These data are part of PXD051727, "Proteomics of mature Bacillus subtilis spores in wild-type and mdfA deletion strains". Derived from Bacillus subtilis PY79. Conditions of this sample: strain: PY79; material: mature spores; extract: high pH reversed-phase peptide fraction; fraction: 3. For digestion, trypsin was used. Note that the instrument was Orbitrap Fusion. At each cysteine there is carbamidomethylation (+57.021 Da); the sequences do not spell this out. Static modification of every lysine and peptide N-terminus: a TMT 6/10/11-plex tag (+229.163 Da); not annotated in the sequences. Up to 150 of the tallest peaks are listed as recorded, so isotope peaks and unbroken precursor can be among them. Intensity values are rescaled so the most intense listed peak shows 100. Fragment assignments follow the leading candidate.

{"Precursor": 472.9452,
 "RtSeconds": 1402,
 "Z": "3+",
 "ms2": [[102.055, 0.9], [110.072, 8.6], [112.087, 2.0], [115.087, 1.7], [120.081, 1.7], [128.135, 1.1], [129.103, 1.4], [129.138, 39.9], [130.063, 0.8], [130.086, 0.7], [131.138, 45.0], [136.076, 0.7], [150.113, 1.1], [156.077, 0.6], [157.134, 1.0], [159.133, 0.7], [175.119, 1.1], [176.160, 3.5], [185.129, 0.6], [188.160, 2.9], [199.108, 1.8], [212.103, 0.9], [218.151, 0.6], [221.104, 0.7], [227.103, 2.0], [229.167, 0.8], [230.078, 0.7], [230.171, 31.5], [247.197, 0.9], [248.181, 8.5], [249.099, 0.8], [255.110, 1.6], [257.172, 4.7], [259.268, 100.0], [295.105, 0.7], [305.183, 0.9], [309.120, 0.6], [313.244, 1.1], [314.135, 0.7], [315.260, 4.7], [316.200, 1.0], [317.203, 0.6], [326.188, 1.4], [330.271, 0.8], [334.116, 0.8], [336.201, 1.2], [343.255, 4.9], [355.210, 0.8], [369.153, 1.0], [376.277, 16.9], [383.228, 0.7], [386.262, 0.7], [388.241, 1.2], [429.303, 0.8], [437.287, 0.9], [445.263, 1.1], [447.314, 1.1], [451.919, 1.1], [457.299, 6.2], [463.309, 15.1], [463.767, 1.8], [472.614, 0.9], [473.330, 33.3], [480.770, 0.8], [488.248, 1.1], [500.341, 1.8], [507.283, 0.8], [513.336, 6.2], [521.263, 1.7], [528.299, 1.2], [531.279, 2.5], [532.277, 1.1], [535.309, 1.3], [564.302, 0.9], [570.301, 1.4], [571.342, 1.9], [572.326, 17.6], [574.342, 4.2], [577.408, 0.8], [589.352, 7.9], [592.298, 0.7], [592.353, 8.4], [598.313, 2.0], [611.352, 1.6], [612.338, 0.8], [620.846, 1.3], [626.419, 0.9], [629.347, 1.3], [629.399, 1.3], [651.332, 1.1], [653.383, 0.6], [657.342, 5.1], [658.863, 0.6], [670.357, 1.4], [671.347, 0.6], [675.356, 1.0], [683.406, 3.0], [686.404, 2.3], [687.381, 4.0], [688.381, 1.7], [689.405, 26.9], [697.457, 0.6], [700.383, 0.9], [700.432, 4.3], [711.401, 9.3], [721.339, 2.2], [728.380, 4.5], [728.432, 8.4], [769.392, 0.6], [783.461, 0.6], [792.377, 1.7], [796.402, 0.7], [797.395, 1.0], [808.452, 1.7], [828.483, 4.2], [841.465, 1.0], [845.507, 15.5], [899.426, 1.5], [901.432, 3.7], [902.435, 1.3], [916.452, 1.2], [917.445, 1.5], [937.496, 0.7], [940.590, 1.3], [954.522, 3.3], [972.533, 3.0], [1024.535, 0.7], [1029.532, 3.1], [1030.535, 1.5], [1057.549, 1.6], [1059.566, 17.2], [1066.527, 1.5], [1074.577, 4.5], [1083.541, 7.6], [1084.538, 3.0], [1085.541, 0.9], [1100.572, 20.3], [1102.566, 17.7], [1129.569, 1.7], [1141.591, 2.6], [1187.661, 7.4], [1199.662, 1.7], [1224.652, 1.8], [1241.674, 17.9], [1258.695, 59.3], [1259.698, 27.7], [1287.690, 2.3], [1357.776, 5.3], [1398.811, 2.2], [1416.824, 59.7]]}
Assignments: 376.277 [y1+ +K], 463.309 [y2+ +S], 592.353 [y3+ +E], 689.405 [y4+ +P], 845.507 [y5+ +R], 480.770 [y6++ +D], 1074.577 [y7+ +N], 343.255 [b1+ +L], 457.299 [b2+ +N], 572.326 [b3+ +D], 728.432 [b4+ +R], 954.522 [b6+ +PE], 574.342 [y3-H2O+], 336.201 [y4-H2O++], 828.483 [y5-NH3+], 1057.549 [y7-NH3+], 711.401 [b4-NH3+], 808.452 [b5-NH3+], 937.496 [b6-NH3+], 1024.535 [b7-NH3+], 315.260 [a1+], 429.303 [a2+], 700.432 [a4+], 1416.824 [precursor+], 314.135 [int. PES], 102.055 [imm. E], 112.087 [imm. R-NH3], 230.171 [intact tag], 128.135 [reporter ion], 129.138 [reporter ion], 131.138 [reporter ion]
Candidate: LNDRPESK 99%
Elemental formula: C55[13C]8H107N15[15N]2O19
Calculated mass: 1415.8138 Da
Mass error: -0.0 ppm
Bond coverage: 7 of 7
Measured neutral mass: 1415.814 Da